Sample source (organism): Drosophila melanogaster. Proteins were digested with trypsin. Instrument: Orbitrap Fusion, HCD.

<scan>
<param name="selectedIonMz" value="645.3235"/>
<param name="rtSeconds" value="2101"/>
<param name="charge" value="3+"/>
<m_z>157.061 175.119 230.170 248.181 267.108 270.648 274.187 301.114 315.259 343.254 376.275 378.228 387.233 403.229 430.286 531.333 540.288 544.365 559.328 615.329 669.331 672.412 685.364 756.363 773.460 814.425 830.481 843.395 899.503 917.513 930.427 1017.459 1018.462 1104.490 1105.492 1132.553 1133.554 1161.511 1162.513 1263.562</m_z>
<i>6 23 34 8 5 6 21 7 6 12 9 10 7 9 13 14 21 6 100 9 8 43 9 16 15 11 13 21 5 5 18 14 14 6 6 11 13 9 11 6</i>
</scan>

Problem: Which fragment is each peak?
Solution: 175.119 y1 +R, 274.187 y2 +V, 403.229 y3 +E, 540.288 y4 +H, 270.648 y4 2+, 669.331 y5 +E, 756.363 y6 +S, 843.395 y7 +S, 930.427 y8 +S, 1017.459 y9 +S, 1104.490 y10 +S, 1161.511 y11 +G, 343.254 b1 +[TMT6plex]-I, 430.286 b2 +S, 559.328 b3 +E, 672.412 b4 +I, 773.460 b5 +T, 830.481 b6 +G, 917.513 b7 +S, 899.503 b7-H2O, 315.259 a1, 531.333 a3, 267.108 internal EH, 230.170 tag ion, 1018.462 y9 isotope, 1105.492 y10 isotope, 1162.513 y11 isotope

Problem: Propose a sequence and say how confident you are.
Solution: [TMT6plex]-ISEITGSSSSSEHEVR, 90%

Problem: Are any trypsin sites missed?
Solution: There are none.

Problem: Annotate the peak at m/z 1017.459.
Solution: For m/z 1017.459, the assignment is y9: the last 9 residues (SSSSEHEVR), charge 1+.